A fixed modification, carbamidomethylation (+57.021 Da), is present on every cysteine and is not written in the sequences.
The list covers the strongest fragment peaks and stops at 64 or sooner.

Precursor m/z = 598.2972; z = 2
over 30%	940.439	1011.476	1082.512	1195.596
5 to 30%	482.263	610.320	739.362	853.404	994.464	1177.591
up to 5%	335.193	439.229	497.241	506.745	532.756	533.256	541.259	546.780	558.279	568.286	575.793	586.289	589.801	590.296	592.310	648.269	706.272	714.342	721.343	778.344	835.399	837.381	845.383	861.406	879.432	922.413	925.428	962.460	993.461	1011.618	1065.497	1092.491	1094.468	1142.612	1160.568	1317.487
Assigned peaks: 335.193 -> y_3; 439.229 -> b_5-18; 482.263 -> y_4; 497.241 -> y_9-18^2+; 532.756 -> y_10-18^2+; 586.289 -> b_6; 592.310 -> y_5-18; 610.320 -> y_5; 714.342 -> b_7; 739.362 -> y_6; 835.399 -> y_7-18; 853.404 -> y_7; 861.406 -> b_8; 940.439 -> y_8; 962.460 -> b_9; 993.461 -> y_9-18; 1011.476 -> y_9; 1082.512 -> y_10; 1195.596 -> precursor
What it could be:
1. LAASNEQFTSK	0.99
Mods: none
Molecular formula: C51H82N14O19
Monoisotopic mass: 1194.5881 Da
Bonds covered: 9 of 10
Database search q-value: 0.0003
Precursor neutral mass: 1194.580 Da
Order not shown by the fragments: S10-K11

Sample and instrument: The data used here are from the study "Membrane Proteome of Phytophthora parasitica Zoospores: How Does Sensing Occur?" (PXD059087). Species of origin: Phytophthora nicotianae. Sample details: material: zoospore cell body membrane fraction; time: zoospore stage; medium: V8 liquid medium, then 2% water agar for 7 days, zoospores released in water; extract: membrane-enriched (Mem-PER), SDS-PAGE gel band in-gel tryptic digest. The enzyme used for digestion was trypsin. Analysis was carried out on timsTOF Pro.